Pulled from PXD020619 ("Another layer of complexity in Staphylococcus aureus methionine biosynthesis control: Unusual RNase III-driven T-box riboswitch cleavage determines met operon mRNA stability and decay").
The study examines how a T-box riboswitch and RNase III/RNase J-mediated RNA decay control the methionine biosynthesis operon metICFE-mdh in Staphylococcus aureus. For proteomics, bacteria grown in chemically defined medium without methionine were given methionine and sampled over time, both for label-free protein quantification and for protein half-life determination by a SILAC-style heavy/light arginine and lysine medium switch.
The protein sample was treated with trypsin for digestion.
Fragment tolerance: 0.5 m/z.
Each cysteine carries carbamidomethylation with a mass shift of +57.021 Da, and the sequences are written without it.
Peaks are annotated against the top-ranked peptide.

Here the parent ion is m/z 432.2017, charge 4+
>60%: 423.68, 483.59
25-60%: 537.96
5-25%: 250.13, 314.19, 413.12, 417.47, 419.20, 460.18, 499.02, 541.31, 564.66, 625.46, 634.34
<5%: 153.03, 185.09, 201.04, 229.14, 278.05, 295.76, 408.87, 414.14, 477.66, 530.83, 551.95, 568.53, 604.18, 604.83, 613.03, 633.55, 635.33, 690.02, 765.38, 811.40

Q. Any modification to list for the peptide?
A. Yes, namely a heavy SILAC label on R13.

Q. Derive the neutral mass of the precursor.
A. Evaluating 4 × (m/z − 1.00728) gives 1724.778 Da.

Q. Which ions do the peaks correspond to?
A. {"a2": 250.13, "b2": 278.05, "y4(2+)": 295.76, "y2": 314.19, "y11(3+)": 483.59, "y8-18(2+) or y12(3+)": 537.96, "b5": 634.34, "b5 iso1": 635.33}

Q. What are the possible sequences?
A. NYLNEHHIDFEER[Label:13C(6)15N(4)]
Certainty: secure, 98%

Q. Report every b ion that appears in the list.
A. b2 and b5.